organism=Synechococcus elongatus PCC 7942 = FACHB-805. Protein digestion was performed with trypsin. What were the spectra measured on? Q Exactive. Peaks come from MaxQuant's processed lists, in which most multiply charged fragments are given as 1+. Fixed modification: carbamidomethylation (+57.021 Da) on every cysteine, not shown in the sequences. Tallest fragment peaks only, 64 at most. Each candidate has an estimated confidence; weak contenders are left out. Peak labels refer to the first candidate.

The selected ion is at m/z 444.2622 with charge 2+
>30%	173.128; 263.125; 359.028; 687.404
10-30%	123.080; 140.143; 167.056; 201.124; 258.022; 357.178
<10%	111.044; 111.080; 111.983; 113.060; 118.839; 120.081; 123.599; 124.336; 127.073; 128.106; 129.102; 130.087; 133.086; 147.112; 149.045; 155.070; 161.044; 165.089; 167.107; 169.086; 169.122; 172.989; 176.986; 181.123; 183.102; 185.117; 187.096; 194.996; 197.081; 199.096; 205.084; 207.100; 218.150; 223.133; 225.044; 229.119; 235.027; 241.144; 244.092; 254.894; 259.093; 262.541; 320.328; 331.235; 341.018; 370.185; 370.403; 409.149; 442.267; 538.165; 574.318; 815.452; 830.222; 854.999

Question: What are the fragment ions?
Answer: 129.102 -> y1-H2O, 130.087 -> y1-NH3, 147.112 -> y1, 173.128 -> a2, 201.124 -> b2, 218.150 -> y2, 331.235 -> y3, 357.178 -> internal-LDQ, 442.267 -> y4-NH3, 574.318 -> y5, 687.404 -> y6

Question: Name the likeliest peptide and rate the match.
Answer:
* SILDQLAK (prob. 99%)

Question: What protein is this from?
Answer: ATP-dependent zinc metalloprotease FtsH (ftsH, Q31RJ0), residues 578 to 585.

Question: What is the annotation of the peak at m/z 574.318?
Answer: At m/z 574.318: y5, corresponding to the last 5 residues (DQLAK), charge 1+.